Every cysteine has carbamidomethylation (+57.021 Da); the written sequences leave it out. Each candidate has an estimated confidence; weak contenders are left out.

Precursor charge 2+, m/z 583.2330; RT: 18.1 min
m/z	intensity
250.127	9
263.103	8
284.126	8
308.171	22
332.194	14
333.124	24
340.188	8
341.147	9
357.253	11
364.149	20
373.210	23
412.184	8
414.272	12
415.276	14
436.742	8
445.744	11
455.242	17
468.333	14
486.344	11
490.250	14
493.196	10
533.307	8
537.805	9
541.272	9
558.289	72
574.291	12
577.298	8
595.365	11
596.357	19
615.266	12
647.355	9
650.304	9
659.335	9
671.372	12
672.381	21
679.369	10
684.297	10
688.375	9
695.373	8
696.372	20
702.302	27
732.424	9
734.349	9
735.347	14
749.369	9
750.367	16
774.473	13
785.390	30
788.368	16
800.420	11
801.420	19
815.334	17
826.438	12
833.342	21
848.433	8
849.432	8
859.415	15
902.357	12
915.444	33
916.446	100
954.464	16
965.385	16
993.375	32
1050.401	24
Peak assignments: 333.124 (y3), 308.171 (b3), 455.242 (b4), 615.266 (b5), 702.302 (b6), 833.342 (b7), 993.375 (b8), 1050.401 (b9), 684.297 (b6-H2O), 815.334 (b7-H2O), 965.385 (a8)
Proposed sequence: VAHFCSMCGP
How sure: high
Modified residues: only the fixed ones; Molecular formula: C48H72N14O14S3; Error: -0.0 ppm; Cleavages seen: 7 of 9; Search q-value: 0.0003; From protein: Phosphomethylpyrimidine synthase (thiC, Q1D4L3); Residues: 569-578; Protein's organism: Myxococcus xanthus; Observed mass: 1164.451 Da; Specificity: one end was not made by the enzyme; Order not fixed by the main ion series: V1-H3

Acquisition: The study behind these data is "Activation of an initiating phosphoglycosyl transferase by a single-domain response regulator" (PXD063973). The origin of the sample is Myxococcus xanthus DK 1622. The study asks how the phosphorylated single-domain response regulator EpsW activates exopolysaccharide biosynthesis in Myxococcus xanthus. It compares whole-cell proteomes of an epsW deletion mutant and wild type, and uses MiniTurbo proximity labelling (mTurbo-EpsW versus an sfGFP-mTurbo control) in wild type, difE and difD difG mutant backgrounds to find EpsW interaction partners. Recorded for this sample: strain: DK1622 background; material: cells. Cleavage enzyme: trypsin. Instrument and fragmentation method: Orbitrap Exploris 480, HCD.